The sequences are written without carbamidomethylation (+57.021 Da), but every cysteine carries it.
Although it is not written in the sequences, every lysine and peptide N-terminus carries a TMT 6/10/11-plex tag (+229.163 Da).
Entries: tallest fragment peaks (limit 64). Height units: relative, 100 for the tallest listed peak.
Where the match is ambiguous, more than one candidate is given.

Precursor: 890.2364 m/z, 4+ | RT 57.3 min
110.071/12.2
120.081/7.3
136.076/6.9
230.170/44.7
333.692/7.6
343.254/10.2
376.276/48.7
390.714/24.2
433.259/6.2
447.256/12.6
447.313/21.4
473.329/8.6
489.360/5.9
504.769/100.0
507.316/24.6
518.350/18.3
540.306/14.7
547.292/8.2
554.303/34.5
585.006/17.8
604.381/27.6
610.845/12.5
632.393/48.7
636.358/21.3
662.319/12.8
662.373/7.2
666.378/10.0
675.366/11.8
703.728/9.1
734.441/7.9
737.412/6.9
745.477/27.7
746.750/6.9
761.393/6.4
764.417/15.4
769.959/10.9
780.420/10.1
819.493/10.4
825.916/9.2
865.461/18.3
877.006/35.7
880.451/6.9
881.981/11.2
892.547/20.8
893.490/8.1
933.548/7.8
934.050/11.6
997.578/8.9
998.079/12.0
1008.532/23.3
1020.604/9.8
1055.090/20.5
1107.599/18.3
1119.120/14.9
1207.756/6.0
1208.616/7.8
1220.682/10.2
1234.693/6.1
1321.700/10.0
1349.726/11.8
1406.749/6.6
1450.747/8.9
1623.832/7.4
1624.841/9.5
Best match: LQEHLKPYAVDLQDQINTQTQEMK
Assignment confidence: secure, 99%
PTMs: only the fixed ones | Chemical formula: C148[13C]12H260N37[15N]3O48S | Theoretical neutral mass: 3556.9168 Da | Mass error: -0.1 ppm | From protein: Apolipoprotein A-IV (Apoa4, P06728) | Taxon: Mus musculus
Peak annotations: 110.071 (imm. H); 136.076 (imm. Y); 230.170 (tag ion); 343.254 (b_1); 376.276 (y_1); 507.316 (y_2); 585.006 (b_11(3+)); 604.381 (b_6(2+)); 636.358 (y_3); 703.728 (b_14(3+)); 734.441 (b_8(2+)); 737.412 (b_4); 764.417 (y_4); 769.959 (b_9(2+)); 819.493 (b_10(2+)); 865.461 (y_5); 877.006 (b_11(2+)); 933.548 (b_12(2+)); 934.050 (b_12(2+)+i); 997.578 (b_13(2+)); 998.079 (b_13(2+)+i); 1055.090 (b_14(2+)); 1119.120 (b_15(2+)); 1207.756 (b_6); 1208.616 (y_8); 1321.700 (y_9)
Likely interfering peptide: LGEHNIDVLEGNEQFINAAK/3 at m/z 890.48, with 447.313 (y_2); 518.350 (y_3); 632.393 (y_4); 666.378 (b_4); 745.477 (y_5); 780.420 (b_5); 892.547 (y_6); 1008.532 (b_7); 1020.604 (y_7); 1107.599 (b_8); 1220.682 (b_9); 1349.726 (b_10); 1406.749 (b_11)

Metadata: The biological material was derived from Mus musculus. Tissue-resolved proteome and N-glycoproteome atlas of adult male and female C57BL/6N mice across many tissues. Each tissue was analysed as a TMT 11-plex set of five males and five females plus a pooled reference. Conditions of this sample: strain: C57BL/6N; sex: male and female mixed in TMT set. Proteolysis was carried out with trypsin. Recorded with HCD fragmentation (instrument: Orbitrap Exploris 240).